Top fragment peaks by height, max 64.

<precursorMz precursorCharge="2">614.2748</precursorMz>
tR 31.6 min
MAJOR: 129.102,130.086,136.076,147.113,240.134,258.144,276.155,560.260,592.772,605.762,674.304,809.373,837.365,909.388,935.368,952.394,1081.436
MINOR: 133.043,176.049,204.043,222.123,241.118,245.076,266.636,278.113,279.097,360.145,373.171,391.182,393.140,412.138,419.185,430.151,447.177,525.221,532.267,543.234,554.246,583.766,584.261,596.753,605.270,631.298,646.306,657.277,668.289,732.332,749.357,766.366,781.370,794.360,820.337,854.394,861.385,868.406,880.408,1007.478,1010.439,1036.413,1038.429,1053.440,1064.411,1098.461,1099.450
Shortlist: {"(+43.01)-C(+57.02)RSINYDEK": "fairly confident, 90%"}
Elemental formula: C49H78N16O19S
Mass error: +0.0 ppm
Explained intensity: 83%
Cleavages seen: 8 of 8
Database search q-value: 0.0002
Order not fixed by the main ion series: none
Peak assignments: 952.394 (b7); 258.144 (y2-H2O); 276.155 (y2); 129.102 (y1-H2O); 147.113 (y1); 674.304 (b5); 130.086 (y1-NH3); 1081.436 (b8); 136.076 (imm Y); 605.762 (prec-NH3(2+)); 809.373 (a6); 560.260 (b4); 837.365 (b6); 935.368 (b7-NH3); 391.182 (y3); 1053.440 (a8); 668.289 (y5); 360.145 (b2); 532.267 (a4); 279.097 (int(YD)); 554.246 (y4); 447.177 (b3); 1064.411 (b8-NH3); 204.043 (b1); 605.270 (prec-H2O(2+)); 868.406 (y7); 657.277 (b5-NH3); 176.049 (a1); 1007.478 (y8-NH3); 133.043 (imm C(cam)); 430.151 (b3-NH3); 245.076 (int(DE)); 393.140 (int(NYD)); 278.113 (int(NY)); 373.171 (y3-H2O); 419.185 (b6(2+)); 543.234 (b4-NH3); 781.370 (y6); 646.306 (a5); 820.337 (b6-NH3)

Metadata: Proteins were cut into peptides with trypsin. Acquired on Orbitrap Exploris 480 with HCD.